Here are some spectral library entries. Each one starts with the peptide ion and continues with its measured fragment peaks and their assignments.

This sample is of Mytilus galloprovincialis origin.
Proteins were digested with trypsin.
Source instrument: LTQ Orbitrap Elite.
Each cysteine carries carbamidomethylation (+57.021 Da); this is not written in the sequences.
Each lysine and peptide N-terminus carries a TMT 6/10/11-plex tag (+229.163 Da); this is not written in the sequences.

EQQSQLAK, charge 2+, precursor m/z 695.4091
m/z 253.254 | rel 100
m/z 253.242 | rel 41
m/z 257.255 | rel 41
m/z 230.170 | rel 41 | assignment whole tag
m/z 255.261 | rel 39
m/z 255.248 | rel 36
m/z 261.268 | rel 32
m/z 259.274 | rel 29
m/z 259.262 | rel 28
m/z 444.278 | rel 22
m/z 1230.641 | rel 15
m/z 830.419 | rel 14 | assignment b5
m/z 445.789 | rel 13
m/z 359.212 | rel 12 | assignment b1
m/z 376.275 | rel 12 | assignment y1
m/z 1389.806 | rel 12 | assignment p
m/z 1234.689 | rel 10
m/z 487.271 | rel 10 | assignment b2
m/z 331.218 | rel 8 | assignment a1
m/z 447.312 | rel 8 | assignment y2
m/z 1233.687 | rel 7
m/z 702.361 | rel 7 | assignment b4
m/z 1387.757 | rel 7
m/z 1232.656 | rel 6
m/z 615.329 | rel 6 | assignment b3
m/z 560.395 | rel 6 | assignment y3
m/z 943.505 | rel 6 | assignment b6
m/z 775.487 | rel 6 | assignment y5
m/z 802.424 | rel 6 | assignment a5
m/z 1217.667 | rel 5
m/z 587.335 | rel 4 | assignment a3
m/z 1229.639 | rel 4
m/z 1030.505 | rel 4
m/z 186.153 | rel 4
m/z 459.276 | rel 4 | assignment a2
m/z 173.149 | rel 3
m/z 688.457 | rel 3 | assignment y4
m/z 1215.635 | rel 3
m/z 188.160 | rel 3
m/z 1014.545 | rel 3 | assignment b7
Est. probability: 0.99

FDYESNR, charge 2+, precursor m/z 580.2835
m/z 255.249 | rel 100
m/z 253.254 | rel 88
m/z 253.242 | rel 86
m/z 230.170 | rel 82 | assignment whole tag
m/z 492.267 | rel 81 | assignment b2
m/z 257.255 | rel 73
m/z 259.262 | rel 70
m/z 668.300 | rel 68 | assignment y5
m/z 259.274 | rel 66
m/z 255.261 | rel 63
m/z 175.119 | rel 59 | assignment y1
m/z 136.076 | rel 43 | assignment imm Y
m/z 1002.432 | rel 38
m/z 655.329 | rel 38 | assignment b3
m/z 1004.435 | rel 32
m/z 784.374 | rel 29 | assignment b4
m/z 376.194 | rel 24 | assignment y3
m/z 272.136 | rel 19 | assignment y2-NH3
m/z 376.276 | rel 17
m/z 783.324 | rel 16 | assignment y6
m/z 158.093 | rel 15 | assignment y1-NH3
m/z 930.399 | rel 14
m/z 627.334 | rel 14 | assignment a3
m/z 251.103 | rel 14
m/z 255.109 | rel 13
m/z 1001.434 | rel 13
m/z 589.387 | rel 12
m/z 120.081 | rel 12 | assignment imm F
m/z 756.379 | rel 11 | assignment a4
m/z 473.327 | rel 11
m/z 102.055 | rel 10 | assignment imm E
m/z 987.418 | rel 10
m/z 110.071 | rel 10
m/z 223.167 | rel 10
m/z 359.168 | rel 9 | assignment y3-NH3
m/z 263.103 | rel 9
m/z 349.244 | rel 9 | assignment a1
m/z 279.098 | rel 9
m/z 231.098 | rel 9
m/z 405.198 | rel 9
Est. probability: 0.99